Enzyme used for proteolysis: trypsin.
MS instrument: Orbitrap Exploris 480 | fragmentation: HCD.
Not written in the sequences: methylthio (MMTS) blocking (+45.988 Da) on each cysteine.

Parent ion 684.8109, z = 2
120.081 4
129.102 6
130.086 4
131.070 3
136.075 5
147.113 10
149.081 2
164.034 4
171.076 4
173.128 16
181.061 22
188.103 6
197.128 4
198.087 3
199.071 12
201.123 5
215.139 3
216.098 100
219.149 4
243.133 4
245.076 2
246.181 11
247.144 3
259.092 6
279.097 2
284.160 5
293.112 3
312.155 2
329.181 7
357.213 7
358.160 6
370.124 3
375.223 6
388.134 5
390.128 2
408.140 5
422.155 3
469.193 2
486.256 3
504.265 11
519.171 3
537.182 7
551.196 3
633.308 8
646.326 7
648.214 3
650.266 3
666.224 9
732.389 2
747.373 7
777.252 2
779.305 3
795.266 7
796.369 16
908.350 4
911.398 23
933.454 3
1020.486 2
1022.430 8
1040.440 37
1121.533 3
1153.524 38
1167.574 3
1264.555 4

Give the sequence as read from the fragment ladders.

The 2+ precursor at m/z 684.8109 corresponds to a neutral mass of 1367.607 Da.

From the C-terminus, the y series, with water plus one proton (19.018) as its origin:
y1 147.113: +128.095 = K
y2 246.181: +99.068 = V
y3 375.223: +129.042 = E
y4 504.265: +129.042 = E
y5 633.308: +129.043 = E
y6 796.369: +163.061 = Y
y7 911.398: +115.029 = D
y8 1040.440: +129.042 = E
y9 1153.524: +113.084 = L/I
The gap from the last y ion to the whole peptide (MH+) is 215.09, which corresponds to a gap that could be N + T, or Q + S

Reading the b ions from the N-terminus, with a proton (1.007) as the start:
b2 216.098: +215.091 = a gap that could be N + T, or Q + S
b3 329.181: +113.083 = L/I

Combined: [215.091 Da]LEDYEEEVK. These steps give only the mass of each gap. L = Leu or Ile.

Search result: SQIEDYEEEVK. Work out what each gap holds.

215.091: SQ, 215.091 by calculation
The peptide's calculated mass is 1367.609 Da.

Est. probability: 99%
Annotation:
216.10: b2
1153.52: y9
1040.44: y8
911.40: y7
796.37: y6
199.07: b2-NH3
504.27: y4
246.18: y2
147.11: y1
633.31: y5
1022.43: y8-H2O
329.18: b3
537.18: internal EDYE
357.21: y3-H2O
259.09: internal EE
375.22: y3
358.16: internal IED
188.10: a2
129.10: y1-H2O
136.08: Imm-Y
408.14: internal EDY
388.13: internal EEE
130.09: y1-NH3
1264.56: y10-NH3
243.13: internal IE
215.14: internal IE-CO
198.09: b2-H2O
293.11: internal YE
551.20: internal YEEE
422.16: internal YEE
486.26: y4-H2O
370.12: internal EEE-H2O
279.10: internal DY
390.13: internal EDY-H2O
245.08: internal ED
312.16: b3-NH3